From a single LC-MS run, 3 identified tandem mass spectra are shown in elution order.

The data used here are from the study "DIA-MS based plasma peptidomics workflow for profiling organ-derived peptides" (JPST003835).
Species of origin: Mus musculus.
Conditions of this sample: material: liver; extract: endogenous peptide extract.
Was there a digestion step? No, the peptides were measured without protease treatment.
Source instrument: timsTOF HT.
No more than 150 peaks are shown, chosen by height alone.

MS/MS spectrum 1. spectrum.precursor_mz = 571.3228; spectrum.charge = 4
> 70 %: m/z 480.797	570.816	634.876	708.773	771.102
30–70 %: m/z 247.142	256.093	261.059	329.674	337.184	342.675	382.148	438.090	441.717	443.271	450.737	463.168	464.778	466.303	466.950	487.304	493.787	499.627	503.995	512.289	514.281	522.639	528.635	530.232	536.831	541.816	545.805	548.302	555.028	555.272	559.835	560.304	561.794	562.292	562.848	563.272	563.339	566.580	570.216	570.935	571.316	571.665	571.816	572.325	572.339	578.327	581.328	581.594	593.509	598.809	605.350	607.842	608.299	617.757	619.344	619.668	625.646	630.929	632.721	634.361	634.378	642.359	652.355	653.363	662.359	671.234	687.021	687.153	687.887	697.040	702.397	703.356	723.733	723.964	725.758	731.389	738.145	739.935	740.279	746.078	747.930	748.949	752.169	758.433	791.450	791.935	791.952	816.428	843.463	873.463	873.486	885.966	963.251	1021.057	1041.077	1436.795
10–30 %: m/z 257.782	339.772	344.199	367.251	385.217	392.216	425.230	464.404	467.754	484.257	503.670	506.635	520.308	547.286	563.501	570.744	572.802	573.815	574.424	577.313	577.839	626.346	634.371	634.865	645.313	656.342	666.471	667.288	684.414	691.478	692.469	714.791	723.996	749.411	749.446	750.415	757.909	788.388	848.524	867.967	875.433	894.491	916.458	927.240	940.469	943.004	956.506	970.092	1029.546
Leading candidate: PKSPQYSQVIHRLPMPYLK
Probability correct: 90%
Calculated monoisotopic mass: 2281.2405 Da; Precursor neutral mass: 2281.262 Da
Fragment annotation: [(520.308, "y4"), (577.839, "y9^2"), (634.371, "y10^2"), (747.930, "y12^2"), (791.450, "y13^2"), (788.388, "b7"), (916.458, "b8"), (512.289, "b13^3"), (731.389, "y6-NH3"), (342.675, "b6-NH3^2"), (873.463, "b15-NH3^2"), (571.316, "precursor^4"), (791.952, "y13^2 13C")]

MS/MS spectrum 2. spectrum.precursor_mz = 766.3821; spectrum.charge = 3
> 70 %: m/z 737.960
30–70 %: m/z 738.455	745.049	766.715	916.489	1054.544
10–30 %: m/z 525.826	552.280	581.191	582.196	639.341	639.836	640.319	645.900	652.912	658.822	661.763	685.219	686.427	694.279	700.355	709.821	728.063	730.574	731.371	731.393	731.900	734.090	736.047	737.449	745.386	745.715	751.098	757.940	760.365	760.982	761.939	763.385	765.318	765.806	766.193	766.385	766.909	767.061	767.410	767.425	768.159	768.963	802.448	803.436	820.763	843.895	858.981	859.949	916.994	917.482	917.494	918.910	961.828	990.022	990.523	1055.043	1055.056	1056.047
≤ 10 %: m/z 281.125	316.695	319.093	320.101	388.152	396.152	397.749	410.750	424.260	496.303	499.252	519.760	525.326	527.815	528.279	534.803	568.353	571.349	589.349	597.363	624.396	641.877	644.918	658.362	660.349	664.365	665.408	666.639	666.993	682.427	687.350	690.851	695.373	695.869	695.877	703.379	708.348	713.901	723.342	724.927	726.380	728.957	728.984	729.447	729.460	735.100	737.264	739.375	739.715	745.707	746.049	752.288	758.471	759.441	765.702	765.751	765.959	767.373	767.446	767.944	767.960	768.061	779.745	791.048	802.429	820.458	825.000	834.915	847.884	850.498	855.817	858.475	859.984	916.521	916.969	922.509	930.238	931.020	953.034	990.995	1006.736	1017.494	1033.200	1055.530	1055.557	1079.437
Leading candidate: (ac)-M(ox)EFDLAAALGPGSKKPEGAGHVG
Probability correct: 90%
Calculated monoisotopic mass: 2296.1158 Da; Precursor neutral mass: 2296.124 Da
Fragment annotation: [(723.342, "y8"), (639.341, "y14^2"), (695.877, "y15^2"), (731.393, "y16^2"), (802.429, "y18^2"), (858.981, "y19^2"), (916.489, "y20^2"), (990.022, "y21^2"), (660.349, "y21^3"), (1054.544, "y22^2"), (319.093, "b2"), (581.191, "b4"), (694.279, "b5"), (745.049, "precursor-CH4SO^3"), (760.365, "precursor-H2O^3"), (766.385, "precursor^3"), (731.900, "y16^2 13C"), (745.386, "precursor-CH4SO^3 13C"), (745.715, "precursor-CH4SO^3 13C2"), (746.049, "precursor-CH4SO^3 13C3"), (766.715, "precursor^3 13C"), (916.994, "y20^2 13C"), (917.494, "y20^2 13C2"), (990.523, "y21^2 13C"), (1055.043, "y22^2 13C")]

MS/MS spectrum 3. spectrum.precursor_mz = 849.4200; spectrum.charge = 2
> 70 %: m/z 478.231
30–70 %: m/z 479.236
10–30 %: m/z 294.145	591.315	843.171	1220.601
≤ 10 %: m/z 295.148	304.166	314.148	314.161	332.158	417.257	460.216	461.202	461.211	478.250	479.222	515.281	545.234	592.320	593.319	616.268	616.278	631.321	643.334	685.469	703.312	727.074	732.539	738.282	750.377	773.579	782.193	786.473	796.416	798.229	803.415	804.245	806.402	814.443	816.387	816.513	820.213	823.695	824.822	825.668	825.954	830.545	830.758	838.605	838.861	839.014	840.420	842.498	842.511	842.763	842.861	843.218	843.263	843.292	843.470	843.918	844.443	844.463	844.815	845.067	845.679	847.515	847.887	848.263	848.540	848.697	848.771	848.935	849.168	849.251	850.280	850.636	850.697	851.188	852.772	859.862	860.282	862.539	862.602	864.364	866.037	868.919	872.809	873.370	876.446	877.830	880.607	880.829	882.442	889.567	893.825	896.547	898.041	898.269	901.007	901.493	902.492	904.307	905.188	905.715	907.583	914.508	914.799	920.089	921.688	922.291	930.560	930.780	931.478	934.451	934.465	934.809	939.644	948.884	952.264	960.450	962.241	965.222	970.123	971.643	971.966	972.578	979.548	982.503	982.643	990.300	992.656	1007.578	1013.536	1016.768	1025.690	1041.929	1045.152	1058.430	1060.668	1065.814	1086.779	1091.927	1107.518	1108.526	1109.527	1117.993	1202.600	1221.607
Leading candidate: (ac)-MQKDASLSGFLPSFQ
Probability correct: 99%
Calculated monoisotopic mass: 1696.8131 Da; Taxon: Mus musculus; Precursor neutral mass: 1696.825 Da
Fragment annotation: [(294.145, "y2"), (478.231, "y4"), (591.315, "y5"), (882.442, "y8"), (545.234, "b4"), (616.278, "b5"), (703.312, "b6"), (816.387, "b7"), (960.450, "b9"), (1107.518, "b10"), (1220.601, "b11"), (460.216, "y4-H2O"), (461.202, "y4-NH3"), (1202.600, "b11-H2O"), (840.420, "precursor-H2O^2"), (295.148, "y2 13C"), (479.236, "y4 13C"), (592.320, "y5 13C"), (593.319, "y5 13C2"), (1108.526, "b10 13C"), (1109.527, "b10 13C2"), (1221.607, "b11 13C")]